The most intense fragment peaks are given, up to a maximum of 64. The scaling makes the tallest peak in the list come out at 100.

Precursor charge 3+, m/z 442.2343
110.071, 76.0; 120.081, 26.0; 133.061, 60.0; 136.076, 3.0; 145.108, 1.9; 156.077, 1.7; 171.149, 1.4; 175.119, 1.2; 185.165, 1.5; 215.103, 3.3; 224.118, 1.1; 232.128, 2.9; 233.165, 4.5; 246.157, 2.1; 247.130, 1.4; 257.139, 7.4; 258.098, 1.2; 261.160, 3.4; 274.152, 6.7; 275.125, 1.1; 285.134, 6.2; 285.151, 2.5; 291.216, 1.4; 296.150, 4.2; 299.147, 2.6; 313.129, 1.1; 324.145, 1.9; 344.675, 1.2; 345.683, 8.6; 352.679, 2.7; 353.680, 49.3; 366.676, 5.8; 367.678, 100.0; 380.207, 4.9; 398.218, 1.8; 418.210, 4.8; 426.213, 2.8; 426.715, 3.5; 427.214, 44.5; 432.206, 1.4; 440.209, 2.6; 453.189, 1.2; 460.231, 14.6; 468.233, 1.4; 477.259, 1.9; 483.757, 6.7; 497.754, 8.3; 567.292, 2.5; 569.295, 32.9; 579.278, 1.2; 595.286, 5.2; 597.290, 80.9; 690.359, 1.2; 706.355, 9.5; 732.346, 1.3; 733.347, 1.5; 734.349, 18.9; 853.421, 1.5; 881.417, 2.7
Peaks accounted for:
| m/z | ion |
|---|---|
| 367.678 | b(4)^2 |
| 597.290 | b(3) |
| 110.071 | immonium H |
| 133.061 | y(1) |
| 569.295 | a(3) |
| 120.081 | immonium F |
| 734.349 | b(4) |
| 460.231 | b(2) |
| 706.355 | a(4) |
| 497.754 | b(6)^2 |
| 257.139 | int(HF-CO) |
| 274.152 | b(1) |
| 285.134 | int(HF) |
| 233.165 | int(FL-CO) |
| 296.150 | int(WH-CO) |
| 261.160 | int(FL) |
| 215.103 | y(2)-NH3 |
| 232.128 | y(2) |
| 881.417 | b(5) |
| 299.147 | b(3)^2 |
| 246.157 | a(1) |
| 324.145 | int(WH) |
| 145.108 | whole tag |
| 398.218 | int(HFL) |
| 853.421 | a(5) |
| 247.130 | int(HH-CO) |
| 432.206 | b(5)-H2O^2 |
| 579.278 | b(3)-H2O |
| 275.125 | int(HH) |
Putative IDs: {"(+144.10)-EWHHFLVVN": "very strong, 99%"}
Modifications: an iTRAQ 4-plex tag on the N-terminus
Molecular formula: C61[13C]3H89N16[15N]O14
Calculated mass: 1323.6846 Da
Backbone bonds with an ion: 8 of 8
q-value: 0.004
Neutral mass: 1323.681 Da
Specificity: one end was not made by the enzyme
Order not fixed by the main ion series: none

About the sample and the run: Derived from Mus musculus. Sample conditions: material: sperm; itraq mix: Cmtm4 knockout and wild type. Protein cleavage by trypsin. The measurements were made on Q Exactive.